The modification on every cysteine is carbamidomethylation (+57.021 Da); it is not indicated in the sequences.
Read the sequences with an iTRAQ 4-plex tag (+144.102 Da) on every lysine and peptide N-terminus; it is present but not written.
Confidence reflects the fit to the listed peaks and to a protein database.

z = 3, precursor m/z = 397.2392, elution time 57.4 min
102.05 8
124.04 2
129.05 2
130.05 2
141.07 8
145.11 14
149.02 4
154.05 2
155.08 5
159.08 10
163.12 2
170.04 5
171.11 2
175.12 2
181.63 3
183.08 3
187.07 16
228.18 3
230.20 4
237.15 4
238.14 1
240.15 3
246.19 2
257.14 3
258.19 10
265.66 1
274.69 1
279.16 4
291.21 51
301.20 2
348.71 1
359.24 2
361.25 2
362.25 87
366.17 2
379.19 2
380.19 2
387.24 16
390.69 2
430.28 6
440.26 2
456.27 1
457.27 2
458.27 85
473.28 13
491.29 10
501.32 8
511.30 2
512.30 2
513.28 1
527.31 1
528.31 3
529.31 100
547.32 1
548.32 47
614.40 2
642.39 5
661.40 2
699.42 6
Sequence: LEAALGEAK (confidence 99%)
Elemental formula: C47[13C]6H92N12[15N]2O16
Theoretical neutral mass: 1188.6958 Da
Precursor mass error: -0.0 ppm
Explained intensity: 87%
Bond coverage: 8 of 8
Taxon: Homo sapiens
Observed mass: 1188.696 Da
Annotated peaks:
mz,ion
291.21,y1+
362.25,y2+
181.63,y2++
491.29,y3+
548.32,y4+
661.40,y5+
258.19,b1+
387.24,b2+
458.27,b3+
529.31,b4+
642.39,b5+
699.42,b6+
473.28,y3-H2O+
237.15,y3-H2O++
265.66,y4-H2O++
440.26,b3-H2O+
511.30,b4-H2O+
230.20,a1+
359.24,a2+
430.28,a3+
501.32,a4+
614.40,a5+
159.08,internal-GE-CO
171.11,internal-LG
187.07,internal-GE
102.05,imm. E
145.11,tag ion

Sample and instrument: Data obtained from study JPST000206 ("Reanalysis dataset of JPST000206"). The sample derives from Homo sapiens. IMAC phosphopeptide enrichment, iTRAQ labelling (metastatic 116/117, parent 114/115), SCX fractionation, reversed-phase LC-MS/MS on LTQ Orbitrap Velos with HCD or CID fragmentation. Sample conditions: strain: HCT116; material: cells; extract: IMAC phosphopeptide enrichment; itraq mix: metastatic clone (116, 117) and non-metastatic parent clone (114, 115). The proteins were cleaved with trypsin. The spectra were recorded on LTQ Orbitrap Velos.